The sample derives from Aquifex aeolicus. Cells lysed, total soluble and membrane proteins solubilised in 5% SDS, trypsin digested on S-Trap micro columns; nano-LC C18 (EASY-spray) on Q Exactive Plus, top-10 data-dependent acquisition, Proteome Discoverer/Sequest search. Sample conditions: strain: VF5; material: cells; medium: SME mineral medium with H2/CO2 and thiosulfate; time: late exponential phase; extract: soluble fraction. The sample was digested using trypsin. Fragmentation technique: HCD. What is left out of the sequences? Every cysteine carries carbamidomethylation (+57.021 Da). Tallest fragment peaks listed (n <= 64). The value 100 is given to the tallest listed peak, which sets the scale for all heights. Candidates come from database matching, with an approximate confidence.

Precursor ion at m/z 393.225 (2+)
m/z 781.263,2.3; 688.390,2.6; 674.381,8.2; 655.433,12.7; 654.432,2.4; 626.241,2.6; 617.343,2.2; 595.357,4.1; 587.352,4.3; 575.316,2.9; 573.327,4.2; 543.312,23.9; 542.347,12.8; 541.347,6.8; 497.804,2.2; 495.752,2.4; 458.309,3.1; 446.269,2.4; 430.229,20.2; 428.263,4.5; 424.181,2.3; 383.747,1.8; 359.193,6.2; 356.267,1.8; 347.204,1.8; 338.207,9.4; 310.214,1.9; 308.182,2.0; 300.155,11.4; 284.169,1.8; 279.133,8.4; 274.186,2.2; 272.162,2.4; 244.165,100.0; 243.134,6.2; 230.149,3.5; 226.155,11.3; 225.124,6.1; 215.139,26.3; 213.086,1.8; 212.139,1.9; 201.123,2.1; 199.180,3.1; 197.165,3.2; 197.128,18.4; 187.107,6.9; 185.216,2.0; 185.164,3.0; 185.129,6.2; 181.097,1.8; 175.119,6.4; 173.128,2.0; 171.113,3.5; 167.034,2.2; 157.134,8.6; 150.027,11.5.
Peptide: ELLADPK (very likely, 95%)
Modifications: none
Chemical formula: C35H60N8O12
Calculated monoisotopic mass: 784.4331 Da
Explained intensity: 57%
Protein: 8-oxoguanine DNA glycosylase/AP lyase (ogg, O66612)
Protein positions: 132-138
Species: Aquifex aeolicus
Peak identities:
m/z 781.263,2.3 ?; 688.390,2.6 ?; 674.381,8.2 ?; 655.433,12.7 ?; 654.432,2.4 ?; 626.241,2.6 ?; 617.343,2.2 ?; 595.357,4.1 ?; 587.352,4.3 ?; 575.316,2.9 ?; 573.327,4.2 ?; 543.312,23.9 y5; 542.347,12.8 ?; 541.347,6.8 ?; 497.804,2.2 ?; 495.752,2.4 ?; 458.309,3.1 ?; 446.269,2.4 ?; 430.229,20.2 y4; 428.263,4.5 ?; 424.181,2.3 ?; 383.747,1.8 ?; 359.193,6.2 y3; 356.267,1.8 ?; 347.204,1.8 ?; 338.207,9.4 b3-H2O; 310.214,1.9 ?; 308.182,2.0 ?; 300.155,11.4 internal LAD; 284.169,1.8 ?; 279.133,8.4 ?; 274.186,2.2 ?; 272.162,2.4 y5^2; 244.165,100.0 y2; 243.134,6.2 b2; 230.149,3.5 ?; 226.155,11.3 y2-H2O; 225.124,6.1 b2-H2O; 215.139,26.3 a2; 213.086,1.8 internal DP; 212.139,1.9 ?; 201.123,2.1 ?; 199.180,3.1 ?; 197.165,3.2 ?; 197.128,18.4 ?; 187.107,6.9 ?; 185.216,2.0 ?; 185.164,3.0 ?; 185.129,6.2 internal LA; 181.097,1.8 ?; 175.119,6.4 ?; 173.128,2.0 ?; 171.113,3.5 ?; 167.034,2.2 ?; 157.134,8.6 internal LA-CO; 150.027,11.5 ?.